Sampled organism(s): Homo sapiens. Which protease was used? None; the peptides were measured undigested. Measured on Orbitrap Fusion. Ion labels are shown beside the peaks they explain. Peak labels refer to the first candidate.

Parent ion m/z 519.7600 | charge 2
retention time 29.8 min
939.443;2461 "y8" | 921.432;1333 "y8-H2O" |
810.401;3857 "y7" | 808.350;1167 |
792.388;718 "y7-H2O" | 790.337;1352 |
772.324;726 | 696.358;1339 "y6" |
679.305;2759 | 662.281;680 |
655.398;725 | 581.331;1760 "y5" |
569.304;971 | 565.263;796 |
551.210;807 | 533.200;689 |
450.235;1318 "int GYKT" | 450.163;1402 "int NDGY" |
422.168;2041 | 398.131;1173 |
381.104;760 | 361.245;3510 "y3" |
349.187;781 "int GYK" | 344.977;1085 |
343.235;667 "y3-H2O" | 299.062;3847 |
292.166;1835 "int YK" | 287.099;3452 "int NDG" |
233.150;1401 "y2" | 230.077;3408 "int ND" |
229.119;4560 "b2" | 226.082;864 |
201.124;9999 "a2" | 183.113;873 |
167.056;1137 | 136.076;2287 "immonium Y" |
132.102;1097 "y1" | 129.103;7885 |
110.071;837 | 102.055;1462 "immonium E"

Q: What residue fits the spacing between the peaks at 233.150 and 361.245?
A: Here the gap is 128.095, a match for lysine (K) with its residue mass of 128.095.

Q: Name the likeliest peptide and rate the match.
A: VENDGYKTI
Match confidence: 99%

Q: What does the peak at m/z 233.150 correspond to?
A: The peak at m/z 233.150 comes from y2, that is, the last 2 residues (TI), charge 1+.

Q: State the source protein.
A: Phosphomannomutase 2 (PMM2, O15305), residues 196 to 204.